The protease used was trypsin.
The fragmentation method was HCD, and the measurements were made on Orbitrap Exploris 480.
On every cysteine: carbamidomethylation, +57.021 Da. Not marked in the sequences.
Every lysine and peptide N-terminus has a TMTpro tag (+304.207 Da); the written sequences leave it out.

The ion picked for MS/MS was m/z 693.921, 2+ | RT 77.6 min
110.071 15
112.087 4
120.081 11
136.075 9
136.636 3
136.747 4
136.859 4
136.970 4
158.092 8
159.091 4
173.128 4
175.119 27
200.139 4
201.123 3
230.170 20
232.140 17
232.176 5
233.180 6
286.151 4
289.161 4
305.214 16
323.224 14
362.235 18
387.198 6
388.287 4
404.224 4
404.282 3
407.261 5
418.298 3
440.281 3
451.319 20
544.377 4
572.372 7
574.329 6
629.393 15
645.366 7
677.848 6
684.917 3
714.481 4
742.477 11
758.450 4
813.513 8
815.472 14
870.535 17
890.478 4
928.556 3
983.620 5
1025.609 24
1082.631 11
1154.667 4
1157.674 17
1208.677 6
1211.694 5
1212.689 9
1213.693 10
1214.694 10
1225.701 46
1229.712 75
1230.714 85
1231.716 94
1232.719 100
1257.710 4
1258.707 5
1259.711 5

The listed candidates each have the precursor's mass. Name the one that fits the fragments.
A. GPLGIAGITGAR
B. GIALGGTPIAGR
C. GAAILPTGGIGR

A, which is GPLGIAGITGAR.

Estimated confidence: high, 99%
Ions assigned:
y(1)+: 175.12
y(4)+: 404.22
y(6)+: 574.33
y(7)+: 645.37
y(8)+: 758.45
y(9)+: 815.47
y(10)+: 928.56
y(11)+: 1025.61
b(1)+: 362.24
b(3)+: 572.37
b(4)+: 629.39
b(5)+: 742.48
b(6)+: 813.51
b(7)+: 870.54
b(8)+: 983.62
y(1)-NH3+: 158.09
y(3)-NH3+: 286.15
y(4)-NH3+: 387.20
a(3)+: 544.38
a(5)+: 714.48
prec-H2O++: 684.92
immonium R-NH3: 112.09
whole tag: 305.21